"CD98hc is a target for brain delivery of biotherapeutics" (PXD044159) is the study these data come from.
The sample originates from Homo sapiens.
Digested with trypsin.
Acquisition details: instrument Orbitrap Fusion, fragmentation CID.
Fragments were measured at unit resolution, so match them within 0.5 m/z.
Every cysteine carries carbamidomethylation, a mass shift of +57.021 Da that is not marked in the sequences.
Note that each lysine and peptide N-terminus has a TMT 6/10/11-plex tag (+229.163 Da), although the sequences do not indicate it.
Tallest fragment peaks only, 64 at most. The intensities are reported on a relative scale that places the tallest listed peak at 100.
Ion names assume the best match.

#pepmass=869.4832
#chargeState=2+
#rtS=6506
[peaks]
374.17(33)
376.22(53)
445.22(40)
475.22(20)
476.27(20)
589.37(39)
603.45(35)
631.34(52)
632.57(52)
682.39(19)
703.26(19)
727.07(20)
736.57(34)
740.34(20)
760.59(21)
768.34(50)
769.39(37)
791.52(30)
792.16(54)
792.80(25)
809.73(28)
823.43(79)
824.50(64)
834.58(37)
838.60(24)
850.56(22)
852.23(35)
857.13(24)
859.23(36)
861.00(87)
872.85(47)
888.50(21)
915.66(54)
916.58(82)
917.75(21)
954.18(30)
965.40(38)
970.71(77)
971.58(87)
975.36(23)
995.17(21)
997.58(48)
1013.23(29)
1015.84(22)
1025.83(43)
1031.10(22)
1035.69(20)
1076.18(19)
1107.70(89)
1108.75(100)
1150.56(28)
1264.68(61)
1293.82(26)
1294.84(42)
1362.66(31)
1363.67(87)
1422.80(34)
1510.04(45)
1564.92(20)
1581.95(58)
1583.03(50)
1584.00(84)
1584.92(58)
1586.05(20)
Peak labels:
* 376.22 = y1 +K
* 475.22 = y2 +V
* 589.37 = y3 +N
* 736.57 = y4 +F
* 823.43 = y5 +S
* 970.71 = y6 +F
* 1107.70 = y7 +H
* 1293.82 = y8 +W
* 374.17 = b2 +SG
* 445.22 = b3 +A
* 631.34 = b4 +W
* 768.34 = b5 +H
* 915.66 = b6 +F
* 1362.66 = b10
* 740.34 = a5
Best candidate: SGAWHFSFNVK (0.90)
Monoisotopic mass: 1736.9404 Da
Matched intensity: 26%
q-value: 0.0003
Protein's organism: Homo sapiens
Neutral mass: 1736.952 Da
Order not shown by the fragments: S1-G2